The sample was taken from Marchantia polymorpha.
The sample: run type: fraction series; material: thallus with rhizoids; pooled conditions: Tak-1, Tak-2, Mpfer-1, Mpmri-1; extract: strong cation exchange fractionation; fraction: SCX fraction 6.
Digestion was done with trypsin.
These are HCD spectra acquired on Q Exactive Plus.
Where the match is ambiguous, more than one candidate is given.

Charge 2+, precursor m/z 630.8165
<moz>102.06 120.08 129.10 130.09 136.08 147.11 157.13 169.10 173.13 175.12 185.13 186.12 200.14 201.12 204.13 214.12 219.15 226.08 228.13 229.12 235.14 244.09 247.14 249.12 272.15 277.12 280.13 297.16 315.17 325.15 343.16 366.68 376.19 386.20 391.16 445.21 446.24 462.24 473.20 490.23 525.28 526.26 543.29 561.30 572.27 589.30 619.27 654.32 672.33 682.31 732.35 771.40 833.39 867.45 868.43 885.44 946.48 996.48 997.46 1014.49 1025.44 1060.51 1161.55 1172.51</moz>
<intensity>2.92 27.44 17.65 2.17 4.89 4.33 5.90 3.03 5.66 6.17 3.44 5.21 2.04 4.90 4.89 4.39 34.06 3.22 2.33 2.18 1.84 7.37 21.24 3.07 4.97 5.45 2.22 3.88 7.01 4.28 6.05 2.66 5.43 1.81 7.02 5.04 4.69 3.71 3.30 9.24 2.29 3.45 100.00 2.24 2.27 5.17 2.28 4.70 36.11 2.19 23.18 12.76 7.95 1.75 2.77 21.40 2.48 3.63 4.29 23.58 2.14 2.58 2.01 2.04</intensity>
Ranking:
1. VFENVEPPSSR [99%]
Formula: C55H85N15O19; Calculated mass: 1259.6146 Da; Source protein: Large ribosomal subunit protein uL4m (AXG93_3348s1010, A0A176VNE9)
Fragment annotation: imm. E at 102.06; imm. F at 120.08; y1+ at 175.12; int NV-CO at 186.12; int VE-CO at 201.12; int NV at 214.12; a2+ at 219.15; int EN-H2O at 226.08; int VE at 229.12; int EN at 244.09; b2+ at 247.14; int FE-CO at 249.12; y5++ at 272.15; int FE at 277.12; int ENV-H2O at 325.15; int ENV at 343.16; b3+ at 376.19; y7++ at 386.20; int FEN at 391.16; y4+ at 446.24; a4+ at 462.24; b4-NH3+ at 473.20; b4+ at 490.23; y5-H2O+ at 525.28; y5-NH3+ at 526.26; y5+ at 543.29; a5+ at 561.30; b5-NH3+ at 572.27; b5+ at 589.30; y6-H2O+ at 654.32; y6+ at 672.33; y7+ at 771.40; y8+ at 885.44; y9-H2O+ at 996.48; y9-NH3+ at 997.46; y9+ at 1014.49; y10+ at 1161.55